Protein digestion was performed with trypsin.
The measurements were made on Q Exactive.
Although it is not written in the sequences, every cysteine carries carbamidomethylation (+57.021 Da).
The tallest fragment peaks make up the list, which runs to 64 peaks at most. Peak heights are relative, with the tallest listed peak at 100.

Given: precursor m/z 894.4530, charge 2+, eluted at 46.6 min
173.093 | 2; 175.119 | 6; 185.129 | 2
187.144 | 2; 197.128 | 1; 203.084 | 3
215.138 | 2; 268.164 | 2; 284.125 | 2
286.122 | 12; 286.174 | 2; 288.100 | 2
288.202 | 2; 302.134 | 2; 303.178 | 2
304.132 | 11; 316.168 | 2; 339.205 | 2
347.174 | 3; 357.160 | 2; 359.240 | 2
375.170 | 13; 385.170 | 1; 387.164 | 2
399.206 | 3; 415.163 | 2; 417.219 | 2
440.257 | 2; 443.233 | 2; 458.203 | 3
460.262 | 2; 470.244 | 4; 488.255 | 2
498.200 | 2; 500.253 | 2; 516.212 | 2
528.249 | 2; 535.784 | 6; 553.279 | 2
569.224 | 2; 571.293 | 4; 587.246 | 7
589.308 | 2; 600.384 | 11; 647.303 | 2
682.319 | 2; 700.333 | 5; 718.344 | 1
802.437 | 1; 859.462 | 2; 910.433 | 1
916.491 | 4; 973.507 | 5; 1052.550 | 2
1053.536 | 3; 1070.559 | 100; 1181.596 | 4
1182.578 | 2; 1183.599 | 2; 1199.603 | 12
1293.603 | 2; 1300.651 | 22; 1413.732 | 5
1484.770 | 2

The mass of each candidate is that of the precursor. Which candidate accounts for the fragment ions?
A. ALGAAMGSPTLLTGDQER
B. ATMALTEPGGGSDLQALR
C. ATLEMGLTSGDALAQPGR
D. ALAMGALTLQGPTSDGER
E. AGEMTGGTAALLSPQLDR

B: ATMALTEPGGGSDLQALR.

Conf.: 99%
Assigned peaks:
173.093 b2+
175.119 y1+
185.129 internal AL
187.144 internal LT-CO
197.128 internal LT-H2O
203.084 internal MA
215.138 internal LT
268.164 internal ALT-H2O
284.125 internal EPG
286.122 b3-H2O+
286.174 internal ALT
288.202 y2+
304.132 b3+
316.168 internal MAL
347.174 a4+
357.160 b4-H2O+
359.240 y3+
375.170 b4+
385.170 internal TEPG
417.219 internal TMAL
460.262 a5+
470.244 b5-H2O+
488.255 b5+
535.784 y11++
571.293 b6-H2O+
589.308 b6+
600.384 y5+
700.333 b7-H2O+
718.344 b7+
802.437 y7+
859.462 y8+
916.491 y9+
973.507 y10+
1052.550 y11-H2O+
1053.536 y11-NH3+
1070.559 y11+
1181.596 y12-H2O+
1182.578 y12-NH3+
1199.603 y12+
1300.651 y13+
1413.732 y14+
1484.770 y15+